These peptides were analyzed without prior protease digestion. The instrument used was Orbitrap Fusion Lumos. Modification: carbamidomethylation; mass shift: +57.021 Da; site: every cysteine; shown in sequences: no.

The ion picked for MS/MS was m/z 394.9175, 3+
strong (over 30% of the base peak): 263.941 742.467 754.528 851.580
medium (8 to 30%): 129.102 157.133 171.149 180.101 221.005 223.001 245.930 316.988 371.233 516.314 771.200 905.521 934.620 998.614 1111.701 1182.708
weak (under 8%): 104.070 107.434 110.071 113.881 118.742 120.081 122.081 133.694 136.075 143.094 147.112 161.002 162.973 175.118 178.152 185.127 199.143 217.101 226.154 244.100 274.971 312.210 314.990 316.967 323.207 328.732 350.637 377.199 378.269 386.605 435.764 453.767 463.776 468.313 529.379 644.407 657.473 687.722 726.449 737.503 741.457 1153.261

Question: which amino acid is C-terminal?
Lysine (K).

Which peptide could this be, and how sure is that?
ALM(ox)PPKLRLK
How sure: confident

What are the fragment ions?
129.102 = y_1-18; 147.112 = y_1; 157.133 = a_2; 185.127 = b_2; 323.207 = internal PPK; 453.767 = b_8-17^2; 529.379 = y_4; 657.473 = y_5; 737.503 = y_6-17; 754.528 = y_6; 851.580 = y_7; 934.620 = y_8-64; 998.614 = y_8; 1111.701 = y_9

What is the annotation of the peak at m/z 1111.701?
Peak at m/z 1111.701, assigned y_9: the last 9 residues (LMPPKLRLK), charge 1+.

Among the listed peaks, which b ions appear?
b2.

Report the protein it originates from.
ETS translocation variant 3 (ETV3, P41162), residues 468 to 477.